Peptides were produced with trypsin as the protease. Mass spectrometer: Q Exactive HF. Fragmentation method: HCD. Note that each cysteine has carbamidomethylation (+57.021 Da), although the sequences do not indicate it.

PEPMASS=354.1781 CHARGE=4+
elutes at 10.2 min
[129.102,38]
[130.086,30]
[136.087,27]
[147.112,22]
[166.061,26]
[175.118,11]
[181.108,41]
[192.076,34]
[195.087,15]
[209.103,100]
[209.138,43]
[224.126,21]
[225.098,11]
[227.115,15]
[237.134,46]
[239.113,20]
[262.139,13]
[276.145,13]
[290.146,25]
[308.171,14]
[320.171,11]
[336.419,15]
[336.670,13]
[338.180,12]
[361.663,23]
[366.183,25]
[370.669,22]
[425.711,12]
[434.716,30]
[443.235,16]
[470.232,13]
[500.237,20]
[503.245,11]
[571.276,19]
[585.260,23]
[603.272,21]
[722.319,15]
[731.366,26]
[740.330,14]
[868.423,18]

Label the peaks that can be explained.
147.112 -> y1 +K, 262.139 -> y2 +D, 731.366 -> y6, 366.183 -> y6^2, 868.423 -> y7 +H, 434.716 -> y7^2, 290.146 -> y7^3, 503.245 -> y8^2 +H, 336.419 -> y11^4 +HVT, 209.103 -> b2 +AH, 308.171 -> b3 +V, 129.102 -> y1-H2O, 130.086 -> y1-NH3, 425.711 -> y7-H2O^2, 181.108 -> a2, 209.138 -> int HV-CO, 225.098 -> int HS, 237.134 -> int HV, 239.113 -> int TH, 320.171 -> int HVT-H2O, 338.180 -> int HVT, 470.232 -> int SRPE, 336.670 -> y11^4 13C

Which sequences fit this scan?
* AHVTHHSRPEDK [99%]